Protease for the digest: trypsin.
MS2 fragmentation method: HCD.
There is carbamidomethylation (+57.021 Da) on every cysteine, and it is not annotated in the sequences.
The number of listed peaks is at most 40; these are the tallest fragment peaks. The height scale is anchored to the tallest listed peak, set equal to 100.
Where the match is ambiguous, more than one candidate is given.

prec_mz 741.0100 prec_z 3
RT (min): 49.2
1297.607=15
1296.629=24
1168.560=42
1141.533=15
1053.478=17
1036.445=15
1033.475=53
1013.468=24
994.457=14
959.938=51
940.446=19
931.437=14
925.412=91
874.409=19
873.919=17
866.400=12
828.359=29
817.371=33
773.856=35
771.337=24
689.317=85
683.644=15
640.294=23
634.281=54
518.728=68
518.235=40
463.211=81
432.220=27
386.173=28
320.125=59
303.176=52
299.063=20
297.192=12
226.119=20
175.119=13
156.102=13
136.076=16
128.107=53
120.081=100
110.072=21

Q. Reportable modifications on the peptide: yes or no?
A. Yes. Reportable: acetylation on the N-terminus.

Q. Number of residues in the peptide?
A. 19 amino acid residues.

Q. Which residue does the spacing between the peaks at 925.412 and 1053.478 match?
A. Observed 128.066, residue mass 128.059, matched to glutamine (Q).

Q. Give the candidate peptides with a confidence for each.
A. [Acetyl]-IFGDLSHQLDQPGHSDEQR
Confidence in the match: 90%

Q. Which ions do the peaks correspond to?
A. 110.072 -> imm H | 120.081 -> imm F | 128.107 -> a1 | 156.102 -> b1 | 175.119 -> y1 | 226.119 -> internal-QP | 303.176 -> y2 | 320.125 -> internal-FGD | 386.173 -> y6(2+) | 432.220 -> y3 | 463.211 -> y8(2+) | 518.235 -> y9-H2O(2+) | 518.728 -> y9-NH3(2+) | 634.281 -> y5 | 640.294 -> b11-NH3(2+) | 689.317 -> y18(3+) | 771.337 -> y6 | 773.856 -> y13(2+) | 817.371 -> y14(2+) | 828.359 -> y7 | 873.919 -> y15(2+) | 925.412 -> y8 | 931.437 -> y16(2+) | 940.446 -> b8 | 959.938 -> b17(2+) | 1033.475 -> y18(2+) | 1036.445 -> y9-NH3 | 1053.478 -> y9 | 1168.560 -> b10 | 1296.629 -> b11